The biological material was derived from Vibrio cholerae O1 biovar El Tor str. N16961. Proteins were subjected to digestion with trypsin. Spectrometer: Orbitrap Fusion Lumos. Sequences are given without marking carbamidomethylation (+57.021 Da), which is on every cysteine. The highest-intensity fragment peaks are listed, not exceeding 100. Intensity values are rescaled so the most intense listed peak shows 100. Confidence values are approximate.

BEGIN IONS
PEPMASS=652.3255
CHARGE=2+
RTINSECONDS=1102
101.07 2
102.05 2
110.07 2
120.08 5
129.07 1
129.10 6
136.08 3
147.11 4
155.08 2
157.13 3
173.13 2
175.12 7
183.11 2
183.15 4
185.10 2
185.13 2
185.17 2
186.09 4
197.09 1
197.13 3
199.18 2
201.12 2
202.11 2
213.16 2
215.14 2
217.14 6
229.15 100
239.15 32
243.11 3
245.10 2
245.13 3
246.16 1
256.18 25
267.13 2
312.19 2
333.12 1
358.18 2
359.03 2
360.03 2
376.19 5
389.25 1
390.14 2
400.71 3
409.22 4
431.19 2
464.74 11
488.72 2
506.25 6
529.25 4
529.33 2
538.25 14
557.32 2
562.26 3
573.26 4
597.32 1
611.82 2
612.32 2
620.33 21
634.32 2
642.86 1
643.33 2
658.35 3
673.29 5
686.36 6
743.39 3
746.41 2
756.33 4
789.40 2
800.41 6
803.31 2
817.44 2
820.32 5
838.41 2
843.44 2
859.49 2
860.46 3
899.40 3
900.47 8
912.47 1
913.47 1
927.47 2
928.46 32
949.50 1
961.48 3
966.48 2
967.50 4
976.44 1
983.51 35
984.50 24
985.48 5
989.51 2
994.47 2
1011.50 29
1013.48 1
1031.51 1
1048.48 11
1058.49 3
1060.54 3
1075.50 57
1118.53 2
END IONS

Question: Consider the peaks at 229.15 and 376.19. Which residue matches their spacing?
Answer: Peak-to-peak difference 147.04; matches methionine (M) with oxidation, residue mass 147.04.

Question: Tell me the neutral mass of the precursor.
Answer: The value is 1302.636 Da, the product of (m/z − 1.00728) and 2.

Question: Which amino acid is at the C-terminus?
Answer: Leucine or isoleucine, written L/I.

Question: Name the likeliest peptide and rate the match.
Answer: VRPGFEGGQM[Oxidation]PL [99%]

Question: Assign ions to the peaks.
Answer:
| m/z | ion |
|---|---|
| 101.07 | immonium Q |
| 102.05 | immonium E |
| 120.08 | immonium F |
| 155.08 | internal-PG |
| 186.09 | internal-GQ |
| 229.15 | y2 |
| 239.15 | b2-NH3 |
| 243.11 | internal-GGQ |
| 245.10 | internal-M[Oxidation]P |
| 256.18 | b2 |
| 312.19 | y3-CH4SO |
| 333.12 | internal-GQM[Oxidation] |
| 358.18 | y3-H2O |
| 376.19 | y3 |
| 390.14 | internal-GGQM[Oxidation] |
| 400.71 | b8^2 |
| 431.19 | internal-PGFE |
| 464.74 | b9^2 |
| 529.25 | b10-H2O^2 |
| 529.33 | a5 |
| 538.25 | b10^2 |
| 557.32 | b5 |
| 620.33 | parent-CH4SO^2 |
| 643.33 | parent-H2O^2 |
| 686.36 | b6 |
| 743.39 | b7 |
| 800.41 | b8 |
| 900.47 | a9 |
| 928.46 | b9 |
| 1011.50 | b10-CH4SO |
| 1048.48 | y10 |
| 1075.50 | b10 |

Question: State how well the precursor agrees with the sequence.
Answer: Theory gives m/z 652.3268; the error is then -2.0 ppm.

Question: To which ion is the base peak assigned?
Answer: Peak at m/z 229.15, assigned y2: the last 2 residues (PL), charge 1+.